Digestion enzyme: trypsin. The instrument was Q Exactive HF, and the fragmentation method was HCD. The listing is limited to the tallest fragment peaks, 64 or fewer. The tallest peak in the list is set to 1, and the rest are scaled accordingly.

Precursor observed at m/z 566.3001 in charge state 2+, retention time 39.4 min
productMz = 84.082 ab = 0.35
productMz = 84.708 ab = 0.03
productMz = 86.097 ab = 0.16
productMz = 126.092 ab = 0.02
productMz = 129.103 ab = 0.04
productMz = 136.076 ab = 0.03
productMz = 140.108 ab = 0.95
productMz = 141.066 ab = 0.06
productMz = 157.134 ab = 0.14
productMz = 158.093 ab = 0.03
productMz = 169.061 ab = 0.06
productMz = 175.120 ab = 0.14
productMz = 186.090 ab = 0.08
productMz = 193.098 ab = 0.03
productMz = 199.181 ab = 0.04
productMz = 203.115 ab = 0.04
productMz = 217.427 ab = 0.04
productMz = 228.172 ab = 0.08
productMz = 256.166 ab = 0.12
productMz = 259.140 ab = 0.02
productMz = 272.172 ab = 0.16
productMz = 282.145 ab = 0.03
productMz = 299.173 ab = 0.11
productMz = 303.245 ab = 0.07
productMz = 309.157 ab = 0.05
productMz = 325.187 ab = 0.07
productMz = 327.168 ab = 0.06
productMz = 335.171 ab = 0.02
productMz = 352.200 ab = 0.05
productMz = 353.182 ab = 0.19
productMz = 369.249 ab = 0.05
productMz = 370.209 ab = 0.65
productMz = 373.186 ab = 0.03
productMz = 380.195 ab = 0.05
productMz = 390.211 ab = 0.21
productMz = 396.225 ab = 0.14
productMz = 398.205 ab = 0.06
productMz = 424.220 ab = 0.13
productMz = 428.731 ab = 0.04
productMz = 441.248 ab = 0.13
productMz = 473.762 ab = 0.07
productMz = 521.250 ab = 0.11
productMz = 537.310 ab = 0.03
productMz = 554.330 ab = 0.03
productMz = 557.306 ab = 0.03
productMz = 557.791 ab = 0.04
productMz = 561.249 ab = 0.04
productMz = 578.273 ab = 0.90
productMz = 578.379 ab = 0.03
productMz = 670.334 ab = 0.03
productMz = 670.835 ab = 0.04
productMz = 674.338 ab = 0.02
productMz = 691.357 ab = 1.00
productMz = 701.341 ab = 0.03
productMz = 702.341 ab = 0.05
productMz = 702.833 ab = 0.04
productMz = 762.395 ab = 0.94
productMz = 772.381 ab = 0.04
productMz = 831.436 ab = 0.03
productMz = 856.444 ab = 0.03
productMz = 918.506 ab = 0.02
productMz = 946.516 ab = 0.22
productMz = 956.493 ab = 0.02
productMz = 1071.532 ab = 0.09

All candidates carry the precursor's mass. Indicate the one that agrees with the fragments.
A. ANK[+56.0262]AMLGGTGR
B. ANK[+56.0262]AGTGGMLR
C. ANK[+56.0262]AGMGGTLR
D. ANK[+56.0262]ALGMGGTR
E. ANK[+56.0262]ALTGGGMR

Pick D, ANK[+56.0262]ALGMGGTR. Matching the b and y ions to the spectrum gives 9 for A, 8 for B, 8 for C, 13 for D and 10 for E.

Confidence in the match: 90%
Peak assignments: y7 at 691.357, y8 at 762.395, y6 at 578.273, b3 at 370.209, y9 at 946.516, y4 at 390.211, b3-NH3 at 353.182, imm L/I at 86.097, y1 at 175.120, b4 at 441.248, b4-NH3 at 424.220, int K[+56.0262]A at 256.166, y5 at 521.250, int NK[+56.0262] at 299.173, b2 at 186.090, int K[+56.0262]A-CO at 228.172, y9++ at 473.762, b2-NH3 at 169.061, b3-H2O at 352.200, int K[+56.0262]AL at 369.249, y6-NH3 at 561.249, precursor-NH3++ at 557.791, a2 at 158.093, b9 at 856.444, b5 at 554.330, y4-NH3 at 373.186, b5-NH3 at 537.310, y2-NH3 at 259.140